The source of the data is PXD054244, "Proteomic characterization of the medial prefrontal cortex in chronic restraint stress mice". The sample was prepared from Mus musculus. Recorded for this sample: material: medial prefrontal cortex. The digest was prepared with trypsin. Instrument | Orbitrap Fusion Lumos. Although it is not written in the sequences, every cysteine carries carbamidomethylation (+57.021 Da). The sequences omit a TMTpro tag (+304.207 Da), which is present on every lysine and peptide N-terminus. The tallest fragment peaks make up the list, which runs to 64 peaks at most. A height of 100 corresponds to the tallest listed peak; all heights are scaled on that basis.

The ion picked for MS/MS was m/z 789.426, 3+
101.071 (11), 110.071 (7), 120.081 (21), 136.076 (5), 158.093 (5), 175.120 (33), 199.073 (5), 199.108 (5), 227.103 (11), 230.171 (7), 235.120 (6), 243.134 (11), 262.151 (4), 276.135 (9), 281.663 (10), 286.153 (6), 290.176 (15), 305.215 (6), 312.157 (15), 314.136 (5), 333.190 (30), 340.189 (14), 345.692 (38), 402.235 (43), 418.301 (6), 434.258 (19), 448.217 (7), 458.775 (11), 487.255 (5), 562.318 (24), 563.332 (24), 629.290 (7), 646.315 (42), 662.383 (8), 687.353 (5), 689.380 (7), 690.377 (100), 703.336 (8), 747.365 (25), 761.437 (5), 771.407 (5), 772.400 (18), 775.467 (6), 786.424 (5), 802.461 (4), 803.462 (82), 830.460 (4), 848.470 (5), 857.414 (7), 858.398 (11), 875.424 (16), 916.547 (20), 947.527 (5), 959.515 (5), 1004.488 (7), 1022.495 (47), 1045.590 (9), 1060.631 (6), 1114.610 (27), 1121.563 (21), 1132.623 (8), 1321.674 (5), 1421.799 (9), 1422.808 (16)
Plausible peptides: {"EQQLLESLVFQTPTDASR": "99%"}
PTMs: only the fixed ones; Protein: Serine/threonine-protein kinase B-raf (Braf, P28028); Position in protein: 113-130; Protein's organism: Mus musculus; Order taken from the database: P13-T14
Peak annotations: 690.377 b3; 803.462 b4; 1022.495 y9; 646.315 y6; 175.120 y1; 333.190 y3; 1114.610 b7-H2O; 747.365 y7; 562.318 b2; 1121.563 y10; 120.081 imm F; 916.547 b5; 434.258 b1; 875.424 y8; 858.398 y8-NH3; 243.134 internal LE; 101.071 imm Q; 276.135 internal FQ; 1045.590 b6; 1132.623 b7; 662.383 a3; 448.217 y4; 1004.488 y9-H2O; 629.290 y6-NH3; 857.414 y8-H2O; 775.467 a4; 305.215 cleaved tag; 158.093 y1-NH3; 199.108 internal TP; 314.136 internal PTD; 1321.674 y12; 262.151 y2